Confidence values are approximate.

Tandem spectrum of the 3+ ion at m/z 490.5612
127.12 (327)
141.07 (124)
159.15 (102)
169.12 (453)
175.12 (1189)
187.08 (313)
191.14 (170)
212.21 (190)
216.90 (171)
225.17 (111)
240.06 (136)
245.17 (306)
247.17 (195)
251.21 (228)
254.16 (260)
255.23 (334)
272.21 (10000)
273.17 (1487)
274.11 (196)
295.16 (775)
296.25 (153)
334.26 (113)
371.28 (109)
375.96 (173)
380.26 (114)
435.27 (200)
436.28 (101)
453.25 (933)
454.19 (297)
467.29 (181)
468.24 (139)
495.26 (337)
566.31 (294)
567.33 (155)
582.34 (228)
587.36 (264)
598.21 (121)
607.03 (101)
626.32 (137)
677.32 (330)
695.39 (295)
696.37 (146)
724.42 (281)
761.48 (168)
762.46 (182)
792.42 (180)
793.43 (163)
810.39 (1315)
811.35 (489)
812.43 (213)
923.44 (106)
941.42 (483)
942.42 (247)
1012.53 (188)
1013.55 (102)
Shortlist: unassigned
Observed mass: 1468.662 Da

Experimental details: Source organism: Homo sapiens. Sample details: strain: HEK293T; material: cell lysate, soluble fraction; genotype: overexpression of SFB-tagged TLK2 wild type; treatment: bait SFB-TLK2; time: 24 hours after transfection; medium: DMEM with 10% fetal bovine serum; extract: tandem affinity purification (streptavidin, S-protein). Tandem mass spectra were obtained on Orbitrap Fusion. Expect fragment mass errors of up to 0.5 m/z.